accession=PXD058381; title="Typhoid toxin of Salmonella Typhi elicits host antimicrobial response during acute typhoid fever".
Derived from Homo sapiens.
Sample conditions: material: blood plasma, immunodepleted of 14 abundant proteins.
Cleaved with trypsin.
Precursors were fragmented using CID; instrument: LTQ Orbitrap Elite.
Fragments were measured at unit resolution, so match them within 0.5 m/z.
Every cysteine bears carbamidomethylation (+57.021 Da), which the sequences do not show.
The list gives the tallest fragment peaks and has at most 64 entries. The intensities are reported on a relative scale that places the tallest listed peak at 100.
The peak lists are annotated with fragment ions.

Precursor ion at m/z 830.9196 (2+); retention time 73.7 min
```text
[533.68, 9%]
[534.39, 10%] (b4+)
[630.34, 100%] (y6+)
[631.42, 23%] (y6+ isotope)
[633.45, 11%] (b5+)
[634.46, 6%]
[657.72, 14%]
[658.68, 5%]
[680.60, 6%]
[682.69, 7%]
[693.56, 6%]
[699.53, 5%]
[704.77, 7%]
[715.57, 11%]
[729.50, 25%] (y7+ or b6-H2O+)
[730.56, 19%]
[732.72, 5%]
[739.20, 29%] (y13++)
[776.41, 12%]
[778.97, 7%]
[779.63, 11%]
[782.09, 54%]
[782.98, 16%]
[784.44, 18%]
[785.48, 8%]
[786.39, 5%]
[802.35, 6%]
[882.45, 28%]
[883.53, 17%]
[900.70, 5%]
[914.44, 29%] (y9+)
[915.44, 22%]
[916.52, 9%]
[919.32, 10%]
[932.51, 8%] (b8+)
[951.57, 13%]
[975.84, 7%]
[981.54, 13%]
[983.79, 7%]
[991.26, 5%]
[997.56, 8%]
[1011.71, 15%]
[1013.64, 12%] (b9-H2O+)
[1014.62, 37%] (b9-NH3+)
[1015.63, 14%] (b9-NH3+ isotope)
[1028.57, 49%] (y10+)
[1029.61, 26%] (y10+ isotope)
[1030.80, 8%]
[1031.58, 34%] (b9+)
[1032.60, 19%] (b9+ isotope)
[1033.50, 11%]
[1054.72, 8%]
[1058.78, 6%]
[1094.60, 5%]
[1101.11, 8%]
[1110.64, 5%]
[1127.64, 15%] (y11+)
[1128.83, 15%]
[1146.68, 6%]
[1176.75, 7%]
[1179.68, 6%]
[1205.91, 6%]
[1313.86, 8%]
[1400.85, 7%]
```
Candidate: ALYWVNGQVPDGVS[+27.9949]K
Assignment confidence: 0.80
Alternatives: none
Precursor neutral mass: 1659.825 Da